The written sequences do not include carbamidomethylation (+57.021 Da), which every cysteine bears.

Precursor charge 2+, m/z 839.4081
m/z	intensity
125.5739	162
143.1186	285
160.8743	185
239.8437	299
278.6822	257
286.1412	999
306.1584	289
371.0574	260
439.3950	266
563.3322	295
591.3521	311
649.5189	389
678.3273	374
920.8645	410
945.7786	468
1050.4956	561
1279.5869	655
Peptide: AVDITQGSEVKDEMR (good, 90%)
PTMs: none; Elemental formula: C68H116N20O27S; Monoisotopic mass: 1676.8039 Da; Error: -1.4 ppm; Precursor neutral mass: 1676.802 Da; Order not shown by the fragments: A1-D3, T5-Q6, G7-V10, K11-E13, M14-R15
Fragment annotation: a2 (143.1186); b3 (286.1412); y2 (306.1584); y5 (678.3273); y9 (1050.4956); y11 (1279.5869)

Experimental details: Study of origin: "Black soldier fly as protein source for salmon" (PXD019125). The biological source of the sample is Salmo salar. Experimental condition: material: skin mucus; time: 7 weeks of feeding. The digesting enzyme was trypsin. The instrument was Q Exactive, and the fragmentation method was HCD.